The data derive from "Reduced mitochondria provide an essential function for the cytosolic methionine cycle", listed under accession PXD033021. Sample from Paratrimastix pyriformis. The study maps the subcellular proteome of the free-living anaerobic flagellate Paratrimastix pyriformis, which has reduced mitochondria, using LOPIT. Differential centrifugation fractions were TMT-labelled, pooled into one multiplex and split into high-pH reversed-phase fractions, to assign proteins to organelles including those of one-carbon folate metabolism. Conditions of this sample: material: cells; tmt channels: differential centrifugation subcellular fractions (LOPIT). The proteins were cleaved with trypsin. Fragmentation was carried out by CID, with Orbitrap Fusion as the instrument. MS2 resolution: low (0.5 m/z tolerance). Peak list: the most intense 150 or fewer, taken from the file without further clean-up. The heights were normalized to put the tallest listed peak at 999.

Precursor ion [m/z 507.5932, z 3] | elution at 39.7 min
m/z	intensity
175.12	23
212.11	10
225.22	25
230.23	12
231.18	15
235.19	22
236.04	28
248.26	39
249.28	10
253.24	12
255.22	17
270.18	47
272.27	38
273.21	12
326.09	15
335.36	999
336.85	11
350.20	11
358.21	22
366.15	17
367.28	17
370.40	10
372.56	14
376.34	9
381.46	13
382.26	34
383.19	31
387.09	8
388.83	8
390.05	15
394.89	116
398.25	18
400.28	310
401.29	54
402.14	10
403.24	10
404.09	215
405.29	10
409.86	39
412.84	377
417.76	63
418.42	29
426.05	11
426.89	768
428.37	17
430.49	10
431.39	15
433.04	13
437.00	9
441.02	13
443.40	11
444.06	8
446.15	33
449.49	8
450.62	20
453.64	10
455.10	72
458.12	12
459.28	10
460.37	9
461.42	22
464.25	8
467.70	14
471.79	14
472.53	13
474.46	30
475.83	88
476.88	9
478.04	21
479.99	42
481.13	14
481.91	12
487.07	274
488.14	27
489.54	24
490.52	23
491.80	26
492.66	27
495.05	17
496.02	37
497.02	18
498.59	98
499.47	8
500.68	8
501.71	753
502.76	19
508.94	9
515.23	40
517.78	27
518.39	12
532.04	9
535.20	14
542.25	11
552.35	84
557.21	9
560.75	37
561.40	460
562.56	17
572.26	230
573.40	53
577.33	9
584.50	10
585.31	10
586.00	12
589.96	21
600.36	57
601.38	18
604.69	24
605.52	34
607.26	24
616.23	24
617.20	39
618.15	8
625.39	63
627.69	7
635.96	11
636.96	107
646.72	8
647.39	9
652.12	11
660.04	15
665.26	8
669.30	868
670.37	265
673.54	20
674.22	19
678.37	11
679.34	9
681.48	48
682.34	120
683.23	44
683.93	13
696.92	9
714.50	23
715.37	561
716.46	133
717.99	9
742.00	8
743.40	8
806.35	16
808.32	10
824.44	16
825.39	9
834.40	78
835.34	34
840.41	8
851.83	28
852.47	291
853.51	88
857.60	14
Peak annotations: y6++ (335.36); y6 (669.30); b5++ (426.89); precursor-H2O+++ (501.71); b4 (715.37); b8++ (561.40); y3 (400.28); b5 (852.47); y6 isotope (670.37); y5 (572.26); y7++ (404.09); b4 isotope (716.46); y7-H2O++ (394.89); b5 isotope (853.51); b8-H2O++ (552.35); b5-H2O (834.40); b9++ (625.39); b3 (600.36); y3 isotope (401.29); y5 isotope (573.40); y4 (515.23); y2 (272.27); b5-H2O isotope (835.34); y9++ (517.78); y1 (175.12); b1 (358.21); b3 isotope (601.38)
Match: (+229.16)-QELDHPGDQPR
Certainty: 0.99
Monoisotopic mass: 1519.7582 Da
Matched intensity: 68%
Backbone bonds with an ion: 10 of 10
Organism: Paratrimastix pyriformis
Neutral mass: 1519.758 Da